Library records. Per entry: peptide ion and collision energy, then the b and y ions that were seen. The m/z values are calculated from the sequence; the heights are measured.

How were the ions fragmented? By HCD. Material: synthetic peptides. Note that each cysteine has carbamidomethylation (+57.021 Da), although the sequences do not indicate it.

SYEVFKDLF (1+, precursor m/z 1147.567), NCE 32
251.103:37 "b2"
380.145:100 "b3"
479.214:34 "b4"
522.292:31 "y4"
626.282:7 "b5"
669.361:17 "y5"
869.404:56 "b7"
982.488:15 "b8"

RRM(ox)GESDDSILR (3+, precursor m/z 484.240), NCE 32
157.108:6 "b2^2+"
175.119:76 "y1"
288.203:24 "y2"
323.658:12 "b5^2+"
401.287:18 "y3"
424.688:35 "b7^2+"
482.201:53 "b8^2+"
488.319:100 "y4"
525.717:29 "b9^2+"
582.259:29 "b10^2+"
603.346:88 "y5"
638.801:18 "b11^2+"
718.373:24 "y6"
805.405:24 "y7"
991.469:12 "y9"

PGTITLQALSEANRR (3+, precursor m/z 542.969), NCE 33
155.081:17 "b2"
175.119:5 "y1"
256.129:13 "b3"
258.654:1 "y4^2+"
369.213:2 "b4"
423.233:1 "y7^2+"
458.752:5 "y8^2+"
470.261:1 "b5"
516.300:3 "y4"
522.781:11 "y9^2+"
579.323:19 "y10^2+"
629.847:66 "y11^2+"
686.389:29 "y12^2+"
732.375:2 "y6"
736.913:38 "y13^2+"
765.423:100 "y14^2+"
845.459:2 "y7"
916.496:2 "y8"
1044.554:1 "y9"

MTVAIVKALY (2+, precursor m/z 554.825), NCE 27
182.081:56 "y1"
233.095:94 "b2"
295.165:11 "y2"
332.164:31 "b3"
353.729:7 "y6^2+"
366.202:3 "y3"
372.228:1 "b7^2+"
389.247:1 "y7^2+"
403.201:50 "b4"
407.746:7 "b8^2+"
438.781:13 "y8^2+"
464.288:2 "b9^2+"
489.305:4 "y9^2+"
494.297:45 "y4"
516.285:15 "b5"
593.366:79 "y5"
615.353:7 "b6"
706.450:66 "y6"
743.448:3 "b7"
777.487:100 "y7"
814.486:31 "b8"
876.555:57 "y8"
927.570:23 "b9"
977.603:17 "y9"

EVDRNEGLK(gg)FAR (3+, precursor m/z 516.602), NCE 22
175.119:14 "y1"
229.118:8 "b2"
246.156:16 "y2"
318.185:34 "y4^2+"
374.727:15 "y5^2+"
393.224:63 "y3"
400.680:6 "b7^2+"
403.238:20 "y6^2+"
457.222:4 "b8^2+"
467.759:4 "y7^2+"
578.291:11 "b9^2+"
602.831:8 "y9^2+"
614.289:4 "b5"
635.362:53 "y4"
651.826:5 "b10^2+"
660.344:100 "y10^2+"
687.344:4 "b11^2+"
709.879:11 "y11^2+"
743.332:11 "b6"
748.446:9 "y5"
800.353:23 "b7"
805.468:14 "y6"
913.437:23 "b8"

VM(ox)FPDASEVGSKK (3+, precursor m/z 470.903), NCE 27
147.113:11 "y1"
247.111:28 "b2"
259.668:11 "y5^2+"
275.208:2 "y2"
324.190:2 "y6^2+"
362.240:2 "y3"
367.706:10 "y7^2+"
394.180:11 "b3"
403.224:6 "y8^2+"
419.261:38 "y4"
460.738:4 "y9^2+"
509.264:61 "y10^2+"
518.330:31 "y5"
582.798:100 "y11^2+"
606.259:9 "b5"
647.372:14 "y6"
656.316:30 "y12^2+"
677.296:15 "b6"
734.404:13 "y7"
764.328:4 "b7"
805.441:7 "y8"
893.371:9 "b8"
920.468:9 "y9"
1017.521:14 "y10"

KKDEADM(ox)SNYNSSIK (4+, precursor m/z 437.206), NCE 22
129.102:8 "b2^2+"
147.113:17 "y1"
217.634:6 "y4^2+"
260.197:14 "y2"
274.656:3 "y5^2+"
278.794:5 "b7^3+"
286.656:1 "b5^2+"
307.804:1 "b8^3+"
344.169:14 "b6^2+"
345.819:10 "b9^3+"
347.229:23 "y3"
356.187:14 "y6^2+"
400.173:7 "b10^3+"
417.687:32 "b7^2+"
434.261:89 "y4"
461.203:14 "b8^2+"
467.198:4 "b12^3+"
496.209:4 "b13^3+"
518.224:100 "b9^2+"
548.304:79 "y5"
572.304:3 "b5"
599.756:38 "b10^2+"
656.777:7 "b11^2+"
687.331:3 "b6"
711.367:31 "y6"
743.809:2 "b13^2+"
825.410:2 "y7"
921.398:1 "b8"

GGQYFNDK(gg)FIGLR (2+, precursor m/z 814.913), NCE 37
115.050:32 "b2"
175.119:49 "y1"
243.109:71 "b3"
288.203:11 "y2"
345.224:72 "y3"
406.172:11 "b4"
458.309:32 "y4"
605.377:44 "y5"
847.515:64 "y6"
962.542:44 "y7"
1076.585:100 "y8"
1223.653:80 "y9"
1386.716:34 "y10"

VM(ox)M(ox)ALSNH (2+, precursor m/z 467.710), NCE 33
156.077:100 "y1"
247.111:51 "b2"
270.120:36 "y2"
344.658:10 "y6^2+"
357.152:67 "y3"
394.146:16 "b3"
418.175:40 "y7^2+"
465.184:12 "b4"
470.236:62 "y4"
541.273:71 "y5"
578.268:3 "b5"
688.308:63 "y6"
835.344:11 "y7"